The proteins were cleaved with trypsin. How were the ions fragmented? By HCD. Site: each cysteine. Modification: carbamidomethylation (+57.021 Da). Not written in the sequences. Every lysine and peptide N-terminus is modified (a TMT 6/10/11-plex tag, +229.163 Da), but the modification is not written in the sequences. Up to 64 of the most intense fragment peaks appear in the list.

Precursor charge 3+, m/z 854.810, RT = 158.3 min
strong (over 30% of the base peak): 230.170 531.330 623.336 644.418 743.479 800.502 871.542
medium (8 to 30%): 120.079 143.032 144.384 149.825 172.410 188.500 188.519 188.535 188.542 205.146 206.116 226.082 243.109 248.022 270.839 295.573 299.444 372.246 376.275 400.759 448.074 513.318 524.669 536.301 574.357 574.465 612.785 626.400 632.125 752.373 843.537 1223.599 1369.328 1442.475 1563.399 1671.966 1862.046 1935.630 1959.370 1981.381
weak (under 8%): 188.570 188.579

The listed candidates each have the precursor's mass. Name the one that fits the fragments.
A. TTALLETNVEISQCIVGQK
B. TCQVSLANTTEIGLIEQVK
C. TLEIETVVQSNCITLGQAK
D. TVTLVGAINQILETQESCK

Candidate D: TVTLVGAINQILETQESCK. The b and y ion matches total 1 for A, 1 for B, 1 for C and 10 for D.

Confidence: 0.99
Assigned peaks: 230.170 tag ion, 243.109 NQ internal, 376.275 y1, 513.318 b3-H2O, 531.330 b3, 536.301 y2, 623.336 y3, 626.400 b4-H2O, 644.418 b4, 743.479 b5, 752.373 y4, 800.502 b6, 843.537 a7, 871.542 b7, 1223.599 y8